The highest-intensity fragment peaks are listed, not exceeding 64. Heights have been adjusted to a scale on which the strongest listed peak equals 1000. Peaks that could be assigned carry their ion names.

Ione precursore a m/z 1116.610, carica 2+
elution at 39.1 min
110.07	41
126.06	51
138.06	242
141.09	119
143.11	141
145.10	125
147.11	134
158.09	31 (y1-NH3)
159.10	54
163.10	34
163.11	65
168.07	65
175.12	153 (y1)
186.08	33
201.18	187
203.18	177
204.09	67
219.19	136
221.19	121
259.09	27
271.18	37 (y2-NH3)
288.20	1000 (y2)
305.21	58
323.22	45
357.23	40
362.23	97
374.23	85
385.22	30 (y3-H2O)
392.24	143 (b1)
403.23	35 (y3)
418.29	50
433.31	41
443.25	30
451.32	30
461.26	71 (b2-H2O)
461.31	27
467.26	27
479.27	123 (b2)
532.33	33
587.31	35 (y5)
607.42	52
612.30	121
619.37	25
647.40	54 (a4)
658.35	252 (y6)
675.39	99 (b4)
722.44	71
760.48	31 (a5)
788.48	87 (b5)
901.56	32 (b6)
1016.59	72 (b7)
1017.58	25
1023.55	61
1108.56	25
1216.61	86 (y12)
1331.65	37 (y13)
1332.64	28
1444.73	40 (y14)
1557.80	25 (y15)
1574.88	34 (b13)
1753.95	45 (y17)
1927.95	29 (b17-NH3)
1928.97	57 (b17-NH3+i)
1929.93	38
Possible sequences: {"(itraq8)-SSPVIIDASTAIDAPSN(deam)LR": 0.99}
Modifications: an iTRAQ 8-plex tag on the N-terminus and deamidation on N17
Formula: C89[13C]7H162N25[15N]O34
Cleavages seen: 11 of 18
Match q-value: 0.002
Stretches of unproven order: P3-V4, A8-D13, P15-S16

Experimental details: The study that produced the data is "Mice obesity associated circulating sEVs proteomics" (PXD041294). Plasma/serum diluted in PBS, differential centrifugation, ultracentrifugation at 160,000 x g with 0.22 µm filtration to isolate sEVs; trypsin digestion, iTRAQ 8-plex labelling, two-dimensional LC, Q Exactive Orbitrap DDA top 20. Recorded for this sample: organism: Mus musculus; strain: C57BL/6; material: circulating small extracellular vesicles from blood; extract: ultracentrifugation-purified small extracellular vesicles, tryptic peptides; diet: control diet and high fat diet samples mixed (iTRAQ). Enzyme: trypsin. Acquired on Q Exactive.